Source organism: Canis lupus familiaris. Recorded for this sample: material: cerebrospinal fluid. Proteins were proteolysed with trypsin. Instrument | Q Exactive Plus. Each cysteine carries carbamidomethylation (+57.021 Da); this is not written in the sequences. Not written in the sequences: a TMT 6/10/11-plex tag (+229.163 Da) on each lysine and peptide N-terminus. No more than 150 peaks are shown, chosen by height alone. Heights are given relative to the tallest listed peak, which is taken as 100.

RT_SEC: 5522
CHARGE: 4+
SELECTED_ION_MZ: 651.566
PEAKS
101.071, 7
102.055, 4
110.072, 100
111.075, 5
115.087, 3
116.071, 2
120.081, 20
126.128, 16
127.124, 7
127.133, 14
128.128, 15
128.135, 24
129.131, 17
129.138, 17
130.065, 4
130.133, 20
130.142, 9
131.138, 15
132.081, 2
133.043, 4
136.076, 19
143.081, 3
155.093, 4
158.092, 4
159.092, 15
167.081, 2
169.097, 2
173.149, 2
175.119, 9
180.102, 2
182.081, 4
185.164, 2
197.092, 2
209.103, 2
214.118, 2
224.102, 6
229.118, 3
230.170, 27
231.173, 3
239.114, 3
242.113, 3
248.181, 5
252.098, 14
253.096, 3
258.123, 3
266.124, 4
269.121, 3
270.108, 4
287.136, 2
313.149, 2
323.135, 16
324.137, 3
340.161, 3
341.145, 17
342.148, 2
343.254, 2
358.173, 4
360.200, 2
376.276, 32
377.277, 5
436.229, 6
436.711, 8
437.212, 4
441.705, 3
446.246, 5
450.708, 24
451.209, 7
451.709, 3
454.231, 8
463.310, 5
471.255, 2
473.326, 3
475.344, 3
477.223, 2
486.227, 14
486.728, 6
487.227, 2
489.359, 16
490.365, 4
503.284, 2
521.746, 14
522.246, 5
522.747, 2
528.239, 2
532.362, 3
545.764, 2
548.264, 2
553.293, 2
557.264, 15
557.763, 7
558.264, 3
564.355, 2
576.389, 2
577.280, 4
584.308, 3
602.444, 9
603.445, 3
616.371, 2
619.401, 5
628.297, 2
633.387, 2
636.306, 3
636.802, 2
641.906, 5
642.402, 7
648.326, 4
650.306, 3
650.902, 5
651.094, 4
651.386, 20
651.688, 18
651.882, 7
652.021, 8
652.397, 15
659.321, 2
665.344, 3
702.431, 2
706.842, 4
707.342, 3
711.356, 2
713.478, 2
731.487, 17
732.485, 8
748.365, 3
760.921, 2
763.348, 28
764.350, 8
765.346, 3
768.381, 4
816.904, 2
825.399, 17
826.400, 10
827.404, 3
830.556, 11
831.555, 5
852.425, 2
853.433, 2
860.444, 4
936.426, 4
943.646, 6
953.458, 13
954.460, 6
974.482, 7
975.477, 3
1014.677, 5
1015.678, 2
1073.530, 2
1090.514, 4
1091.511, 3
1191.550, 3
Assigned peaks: 101.071: imm. Q | 102.055: imm. E | 110.072: imm. H | 111.075: imm. H 13C | 115.087: int(AA-CO) | 120.081: imm. F | 126.128: reporter | 127.124: reporter | 127.133: reporter | 128.128: reporter | 128.135: reporter | 129.131: reporter | 129.138: reporter | 130.133: reporter | 130.142: reporter | 131.138: reporter | 143.081: int(AA) | 158.092: y1-NH3 | 159.092: imm. W | 175.119: y1 | 209.103: int(HA) | 214.118: int(AAA) | 230.170: intact tag | 231.173: intact tag 13C | 239.114: int(TH) | 258.123: int(AW) | 266.124: int(HQ) | 436.229: y4 | 441.705: b6-H2O++ | 446.246: b2 | 450.708: b6++ | 451.209: b6++ 13C | 451.709: b6++ 13C2 | 477.223: b7-H2O++ | 486.227: b7++ | 486.728: b7++ 13C | 487.227: b7++ 13C2 | 521.746: b8++ | 522.246: b8++ 13C | 522.747: b8++ 13C2 | 545.764: y10++ | 548.264: b9-H2O++ | 557.264: b9++ | 557.763: b9++ 13C | 558.264: b9++ 13C2 | 577.280: b3 | 648.326: b4 | 706.842: b11++ | 707.342: b11++ 13C | 711.356: y6 | 748.365: b12-H2O++ | 763.348: b5 | 764.350: b5 13C | 768.381: y7 | 816.904: y15++ | 825.399: y8 | 826.400: y8 13C | 827.404: y8 13C2 | 852.425: y16++ | 936.426: y9-NH3 | 953.458: y9 | 954.460: y9 13C | 1090.514: y10 | 1091.511: y10 13C | 1191.550: y11
Hits:
  SEMADHAAAWLTHQGGFQGGFR, 0.99
Elemental formula: C112[13C]4H168N33[15N]O33S; Calculated mass: 2602.2338 Da; Matched intensity: 57%; Cleavages seen: 16 of 21; Precursor neutral mass: 2602.235 Da; Order not fixed by the main ion series: S1-E2, W10-L11, F17-Q18, G19-F21